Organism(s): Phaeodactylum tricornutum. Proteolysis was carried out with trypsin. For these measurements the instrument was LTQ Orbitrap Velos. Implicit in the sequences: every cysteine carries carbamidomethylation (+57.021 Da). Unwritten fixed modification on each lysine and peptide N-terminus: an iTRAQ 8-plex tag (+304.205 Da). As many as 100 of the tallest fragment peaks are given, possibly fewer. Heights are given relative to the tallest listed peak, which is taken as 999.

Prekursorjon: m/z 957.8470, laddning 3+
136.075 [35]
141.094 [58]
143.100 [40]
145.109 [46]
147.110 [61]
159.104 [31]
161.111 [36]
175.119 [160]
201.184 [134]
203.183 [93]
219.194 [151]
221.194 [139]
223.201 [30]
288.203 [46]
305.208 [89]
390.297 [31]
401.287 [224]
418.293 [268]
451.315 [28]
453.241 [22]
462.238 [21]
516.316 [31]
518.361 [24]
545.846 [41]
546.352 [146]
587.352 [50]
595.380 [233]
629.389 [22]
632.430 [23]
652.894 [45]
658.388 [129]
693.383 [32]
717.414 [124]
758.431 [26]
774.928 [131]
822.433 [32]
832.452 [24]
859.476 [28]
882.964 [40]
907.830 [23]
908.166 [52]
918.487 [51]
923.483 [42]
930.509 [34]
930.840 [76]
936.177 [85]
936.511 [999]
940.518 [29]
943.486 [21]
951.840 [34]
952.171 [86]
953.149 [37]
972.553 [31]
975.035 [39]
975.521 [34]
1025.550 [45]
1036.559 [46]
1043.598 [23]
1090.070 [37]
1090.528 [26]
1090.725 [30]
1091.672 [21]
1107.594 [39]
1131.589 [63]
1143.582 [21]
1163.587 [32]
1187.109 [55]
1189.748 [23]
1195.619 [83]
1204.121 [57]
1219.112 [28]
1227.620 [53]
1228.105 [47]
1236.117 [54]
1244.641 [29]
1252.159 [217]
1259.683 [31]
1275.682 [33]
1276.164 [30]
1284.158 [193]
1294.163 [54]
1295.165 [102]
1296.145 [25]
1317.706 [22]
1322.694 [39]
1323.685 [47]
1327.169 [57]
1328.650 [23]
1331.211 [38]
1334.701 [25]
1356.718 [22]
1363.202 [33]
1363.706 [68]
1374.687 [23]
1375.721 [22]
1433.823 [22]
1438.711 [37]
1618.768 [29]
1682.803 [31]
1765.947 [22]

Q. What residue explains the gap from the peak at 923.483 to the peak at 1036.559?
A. Gap 113.076: leucine or isoleucine (L/I), residue mass 113.084.

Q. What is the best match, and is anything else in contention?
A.
1) LQM(+15.99)ETLATDDEDVKAADILR 99%

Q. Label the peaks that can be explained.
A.
y(1) 175.119
y(2) 288.203
a(1) 390.297
y(3) 401.287
b(1) 418.293
y(4) 516.316
a(2) 518.361
y(7)++ 545.846
b(2) 546.352
y(5) 587.352
y(8)++ 595.380
b(3)-CH4SO 629.389
y(9)++ 652.894
y(6) 658.388
b(3) 693.383
y(10)++ 717.414
b(4)-CH4SO 758.431
y(11)++ 774.928
b(4) 822.433
y(12)++ 832.452
b(5)-CH4SO 859.476
y(13)++ 882.964
y(14)++ 918.487
b(5) 923.483
precursor-CH4SO+++ 936.511
precursor-H2O+++ 951.840
precursor-NH3+++ 952.171
y(15)++ 975.035
y(16)++ 1025.550
b(6) 1036.559
b(7)-CH4SO 1043.598
y(17)++ 1090.070
b(7) 1107.594
y(18)-CH4SO++ 1131.589
y(18)++ 1163.587
y(8) 1189.748
y(19)-CH4SO++ 1195.619
y(19)-NH3++ 1219.112
y(19)++ 1227.620
b(17)++ 1236.117
b(9)-CH4SO 1259.683
b(18)-NH3++ 1284.158
b(9) 1323.685
y(10) 1433.823
b(10) 1438.711
b(12)-CH4SO 1618.768

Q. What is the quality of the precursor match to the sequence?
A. From the calculated m/z, 957.8458, an error of +1.2 ppm follows.

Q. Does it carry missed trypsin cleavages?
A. missed=1; after K14.